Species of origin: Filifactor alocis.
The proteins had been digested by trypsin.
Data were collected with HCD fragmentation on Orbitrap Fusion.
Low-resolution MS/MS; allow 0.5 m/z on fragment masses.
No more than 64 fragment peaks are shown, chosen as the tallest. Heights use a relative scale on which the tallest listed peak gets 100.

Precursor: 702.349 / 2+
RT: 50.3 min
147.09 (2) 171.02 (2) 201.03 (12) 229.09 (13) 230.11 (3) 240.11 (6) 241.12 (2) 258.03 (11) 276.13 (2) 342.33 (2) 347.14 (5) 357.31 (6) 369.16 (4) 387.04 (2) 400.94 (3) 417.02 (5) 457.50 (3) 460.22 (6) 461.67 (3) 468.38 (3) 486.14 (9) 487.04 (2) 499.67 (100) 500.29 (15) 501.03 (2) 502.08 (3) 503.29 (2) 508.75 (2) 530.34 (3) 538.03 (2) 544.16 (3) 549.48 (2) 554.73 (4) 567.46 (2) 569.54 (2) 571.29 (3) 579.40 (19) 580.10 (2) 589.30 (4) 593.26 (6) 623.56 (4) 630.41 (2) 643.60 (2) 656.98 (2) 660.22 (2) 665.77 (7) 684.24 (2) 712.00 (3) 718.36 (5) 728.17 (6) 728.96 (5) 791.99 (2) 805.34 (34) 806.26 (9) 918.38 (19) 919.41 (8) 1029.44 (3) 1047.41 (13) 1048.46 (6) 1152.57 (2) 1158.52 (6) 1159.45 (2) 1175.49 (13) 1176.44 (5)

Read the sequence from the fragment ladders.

Precursor: m/z 702.349; charge: 2+; neutral mass: 1402.683 Da.

We read the y series from the C-terminus, starting from water plus a proton (19.018):
y1 147.09: +128.07 = K/Q
y2 276.13: +129.04 = E
y3 347.14: +71.01 = A
y4 460.22: +113.08 = L/I
y5 589.30: +129.08 = E
y6 718.36: +129.06 = E
y7 805.34: +86.98 = S
y8 918.38: +113.04 = L/I
y9 1047.41: +129.03 = E
y10 1175.49: +128.08 = K/Q
Gap from the last y ion to MH+: 228.20 = a gap that could be D + L/I, or E + V, or M + P, or N + N

From the N-terminus, the b series, with one proton (1.007) as its origin:
b2 229.09: +228.08 = a gap that could be D + L/I, or E + V, or M + P, or N + N
b4 486.14: +257.05 = a gap that could be A + W, or C(+57.02) + P, or E + K/Q, or R + T

Putting the steps together: <228.08>(K/Q)ELSEELAE(K/Q). This is not a full sequence. Any L could be I.

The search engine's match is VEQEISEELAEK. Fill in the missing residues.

The gap of 228.08 is VE, calculated 228.111.
The whole peptide comes to 1402.683 Da, against 1402.683 measured.

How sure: near certain
Assignments:
147.09 y1
201.03 a2
229.09 b2
258.03 y2-H2O
276.13 y2
347.14 y3
460.22 y4
486.14 b4
487.04 b4 M+1
579.40 y10-H2O++
589.30 y5
718.36 y6
805.34 y7
806.26 y7 M+1
918.38 y8
919.41 y8 M+1
1047.41 y9
1048.46 y9 M+1
1158.52 y10-NH3
1159.45 y10-NH3 M+1
1175.49 y10
1176.44 y10 M+1